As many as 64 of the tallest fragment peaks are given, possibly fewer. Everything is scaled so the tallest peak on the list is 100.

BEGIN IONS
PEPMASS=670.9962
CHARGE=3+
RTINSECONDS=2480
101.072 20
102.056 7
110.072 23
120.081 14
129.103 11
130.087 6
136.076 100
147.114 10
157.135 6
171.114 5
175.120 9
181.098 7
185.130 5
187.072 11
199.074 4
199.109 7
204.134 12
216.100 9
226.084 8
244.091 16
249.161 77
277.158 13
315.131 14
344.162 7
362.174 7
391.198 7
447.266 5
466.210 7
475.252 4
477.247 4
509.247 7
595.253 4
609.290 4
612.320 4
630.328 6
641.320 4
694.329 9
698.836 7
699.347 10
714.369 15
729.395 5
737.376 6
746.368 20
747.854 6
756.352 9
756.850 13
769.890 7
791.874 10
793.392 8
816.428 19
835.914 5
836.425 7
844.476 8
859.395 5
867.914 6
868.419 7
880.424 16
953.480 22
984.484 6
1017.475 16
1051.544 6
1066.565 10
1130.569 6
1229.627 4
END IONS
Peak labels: y1 175.12, y4 466.21, y5 595.25, y6 694.33, y7 793.39, y8 880.42, y9 1017.48, y9^2 509.25, y10 1130.57, y13^2 746.37, y15^2 867.91, b2 277.16, b3 391.20, y6-CH4SO 630.33, y7-CH4SO 729.40, y8-CH4SO 816.43, y9-CH4SO 953.48, y9-CH4SO^2 477.25, y10-CH4SO 1066.57, y11-CH4SO 1229.63, y13-CH4SO^2 714.37, y15-CH4SO^2 835.91, y15-NH3^2 859.40, a2 249.16, PT-CO internal 171.11, PT-H2O internal 181.10, PT internal 199.11, PTY-H2O internal 344.16, PTY internal 362.17, PTYLH internal 612.32, PTYLHS internal 699.35, Imm-E 102.06, Imm-H 110.07, Imm-Y 136.08, y15^2 M+1 868.42
Best match: YINEPTYLHSVVESGM(ox)R
Match confidence: secure
Other contenders: none
Formula: C88H135N23O29S; Monoisotopic mass: 2009.9517 Da; Share of listed intensity explained: 66%; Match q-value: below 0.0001; Source protein: Tryptophan--tRNA ligase, mitochondrial (MSW1, P04803); Observed mass: 2009.967 Da

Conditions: Organism(s): Saccharomyces cerevisiae. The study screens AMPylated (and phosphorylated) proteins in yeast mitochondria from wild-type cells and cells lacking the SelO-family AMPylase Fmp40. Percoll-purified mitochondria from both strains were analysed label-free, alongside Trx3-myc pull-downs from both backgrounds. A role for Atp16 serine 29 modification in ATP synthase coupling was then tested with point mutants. Percoll-gradient purified mitochondria from YPGlyA-grown cells, guanidine lysis, acetone precipitation, tryptic digestion; Evosep One with Orbitrap Exploris 480, DDA positive mode; searches include phosphoadenosine (HKSTY) and phosphorylation variable modifications. Experimental condition: material: mitochondria; genotype: fmp40 deletion; method: Orbitrap Exploris 480, DDA positive mode. Digest: trypsin. The spectra were recorded with HCD fragmentation.